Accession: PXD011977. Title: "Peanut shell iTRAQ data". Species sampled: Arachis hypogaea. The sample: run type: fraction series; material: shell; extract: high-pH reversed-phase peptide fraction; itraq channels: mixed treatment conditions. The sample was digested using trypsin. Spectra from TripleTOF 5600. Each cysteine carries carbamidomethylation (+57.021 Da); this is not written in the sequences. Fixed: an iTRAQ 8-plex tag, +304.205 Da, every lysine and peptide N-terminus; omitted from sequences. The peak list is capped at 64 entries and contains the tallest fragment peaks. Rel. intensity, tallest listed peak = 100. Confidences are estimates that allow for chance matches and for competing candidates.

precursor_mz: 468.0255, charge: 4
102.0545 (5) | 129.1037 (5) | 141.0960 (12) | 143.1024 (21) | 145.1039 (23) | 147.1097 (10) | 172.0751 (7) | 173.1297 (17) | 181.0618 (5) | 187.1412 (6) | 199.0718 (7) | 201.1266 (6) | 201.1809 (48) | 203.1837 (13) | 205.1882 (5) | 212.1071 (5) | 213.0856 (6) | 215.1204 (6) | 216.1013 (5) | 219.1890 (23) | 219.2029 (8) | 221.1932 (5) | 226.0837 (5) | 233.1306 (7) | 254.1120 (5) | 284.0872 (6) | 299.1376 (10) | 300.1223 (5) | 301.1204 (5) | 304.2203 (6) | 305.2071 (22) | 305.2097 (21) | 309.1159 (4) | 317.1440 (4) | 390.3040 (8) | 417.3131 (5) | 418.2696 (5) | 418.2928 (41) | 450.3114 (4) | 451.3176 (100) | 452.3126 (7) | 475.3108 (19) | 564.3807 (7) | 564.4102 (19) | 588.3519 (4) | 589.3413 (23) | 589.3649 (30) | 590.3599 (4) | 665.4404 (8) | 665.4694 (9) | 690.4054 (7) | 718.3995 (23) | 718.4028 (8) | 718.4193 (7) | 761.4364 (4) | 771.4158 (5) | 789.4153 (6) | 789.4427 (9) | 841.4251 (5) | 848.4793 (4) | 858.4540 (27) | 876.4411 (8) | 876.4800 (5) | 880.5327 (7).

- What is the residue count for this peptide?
  Peptide length = 12 residues.

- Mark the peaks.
  y1: 451.32
b1: 418.29
b3: 589.36
b6-H2O: 858.45
cleaved tag: 305.21
y2: 564.41
b2: 475.31
internal SQT-H2O: 299.14
b5: 789.44
y3: 665.44
a1: 390.30
b4: 718.40
a4: 690.41
y5: 880.53
E immonium: 102.05
b6: 876.48
b5-H2O: 771.42
internal SQT: 317.14
a6: 848.48
a5: 761.44
b3 iso1: 590.36

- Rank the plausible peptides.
  LGNEASISQTIK (confidence 0.99)

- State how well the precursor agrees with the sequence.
  Calculated m/z: 468.0280; error: -5.3 ppm.